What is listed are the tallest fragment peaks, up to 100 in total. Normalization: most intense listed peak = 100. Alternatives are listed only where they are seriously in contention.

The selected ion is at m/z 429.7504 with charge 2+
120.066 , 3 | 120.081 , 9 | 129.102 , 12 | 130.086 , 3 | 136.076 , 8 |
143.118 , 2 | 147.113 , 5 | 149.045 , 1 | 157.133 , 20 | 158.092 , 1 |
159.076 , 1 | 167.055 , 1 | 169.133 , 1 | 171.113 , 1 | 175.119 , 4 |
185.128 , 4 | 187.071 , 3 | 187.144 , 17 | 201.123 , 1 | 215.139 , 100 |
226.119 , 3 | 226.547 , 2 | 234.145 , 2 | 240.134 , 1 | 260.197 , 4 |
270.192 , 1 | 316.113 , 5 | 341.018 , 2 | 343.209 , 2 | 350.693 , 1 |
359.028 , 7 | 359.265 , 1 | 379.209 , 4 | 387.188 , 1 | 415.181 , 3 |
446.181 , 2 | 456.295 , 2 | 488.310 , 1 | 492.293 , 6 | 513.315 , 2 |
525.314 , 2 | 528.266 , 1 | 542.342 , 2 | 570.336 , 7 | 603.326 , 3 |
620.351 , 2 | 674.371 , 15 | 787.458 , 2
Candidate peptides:
1. ALGEEVLK | very strong
PTMs: none; Bonds covered: 6 of 7; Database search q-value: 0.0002; Source protein: Signal recognition particle protein (ffh, H9UBY9); Residues: 59-66; Observed mass: 857.486 Da; Stretches of unproven order: G3-E4
Peak annotations: 147.113 = y1; 260.197 = y2; 359.265 = y3; 488.310 = y4; 674.371 = y6; 787.458 = y7; 185.128 = b2; 129.102 = y1-H2O; 130.086 = y1-NH3; 157.133 = a2

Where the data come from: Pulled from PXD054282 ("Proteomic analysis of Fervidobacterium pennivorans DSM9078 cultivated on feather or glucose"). The biological source of the sample is Fervidobacterium pennivorans DSM 9078. Conditions of this sample: strain: DSM 9078; genome: CP003260. enzyme=trypsin. The instrument was Orbitrap Exploris 480.